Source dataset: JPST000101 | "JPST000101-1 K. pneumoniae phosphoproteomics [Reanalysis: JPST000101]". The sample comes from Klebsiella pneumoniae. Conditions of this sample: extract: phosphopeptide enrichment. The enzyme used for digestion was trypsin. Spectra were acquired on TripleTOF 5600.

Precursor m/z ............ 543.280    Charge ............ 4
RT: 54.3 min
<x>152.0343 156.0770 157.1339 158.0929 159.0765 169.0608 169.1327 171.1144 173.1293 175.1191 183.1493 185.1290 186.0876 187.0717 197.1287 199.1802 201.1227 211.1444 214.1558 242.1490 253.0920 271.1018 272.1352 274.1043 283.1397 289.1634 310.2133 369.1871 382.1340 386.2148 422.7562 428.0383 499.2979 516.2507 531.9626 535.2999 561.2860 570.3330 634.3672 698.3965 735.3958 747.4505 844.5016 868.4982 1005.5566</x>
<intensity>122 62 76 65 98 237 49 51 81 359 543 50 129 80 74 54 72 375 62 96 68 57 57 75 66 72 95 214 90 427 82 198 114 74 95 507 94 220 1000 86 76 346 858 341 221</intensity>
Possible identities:
1. GQDASIEHDIVHGLQALPNR [99%]
Formula: C92H148N30O31
Bond coverage: 10 of 19
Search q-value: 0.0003
Ion assignments:
158.09  a2
169.06  b2-NH3
175.12  y1
186.09  b2
272.14  y2-NH3
274.10  internal DAS
289.16  y2
369.19  y3-NH3
382.13  internal EHD
386.21  y3
499.30  y4
570.33  y5
698.40  y6
735.40  y13++
868.50  y8
1005.56  y9